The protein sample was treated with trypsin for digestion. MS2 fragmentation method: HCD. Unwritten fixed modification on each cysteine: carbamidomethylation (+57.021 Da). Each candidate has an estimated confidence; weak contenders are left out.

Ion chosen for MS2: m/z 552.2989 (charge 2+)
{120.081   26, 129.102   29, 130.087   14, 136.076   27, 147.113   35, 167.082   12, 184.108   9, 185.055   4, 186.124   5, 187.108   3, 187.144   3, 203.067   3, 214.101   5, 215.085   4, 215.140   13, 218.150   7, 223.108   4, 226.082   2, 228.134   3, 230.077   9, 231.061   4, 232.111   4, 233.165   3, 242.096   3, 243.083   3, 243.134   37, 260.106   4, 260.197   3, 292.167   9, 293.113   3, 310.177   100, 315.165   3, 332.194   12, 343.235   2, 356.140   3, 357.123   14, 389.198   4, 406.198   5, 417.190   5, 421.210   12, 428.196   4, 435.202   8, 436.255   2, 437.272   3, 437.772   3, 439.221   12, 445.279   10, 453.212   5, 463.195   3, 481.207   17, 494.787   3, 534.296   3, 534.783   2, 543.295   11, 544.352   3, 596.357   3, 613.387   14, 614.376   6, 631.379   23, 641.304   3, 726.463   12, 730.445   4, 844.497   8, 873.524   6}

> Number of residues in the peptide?
The peptide has 10 residues.

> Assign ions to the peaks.
129.10 [y1-H2O], 130.09 [y1-NH3], 147.11 [y1], 218.15 [y2], 232.11 [a2], 242.10 [b2-H2O], 243.08 [b2-NH3], 260.11 [b2], 315.17 [y3-NH3], 332.19 [y3], 356.14 [b3-H2O], 357.12 [b3-NH3], 445.28 [y4], 543.30 [prec-H2O++], 544.35 [y5], 631.38 [y6], 641.30 [b6-H2O], 730.45 [y7], 844.50 [y8]

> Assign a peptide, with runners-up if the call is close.
1) QMNVSVINAK, almost certain

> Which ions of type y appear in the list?
y1, y2, y3, y4, y5, y6, y7 and y8.

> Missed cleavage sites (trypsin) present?
No missed sites.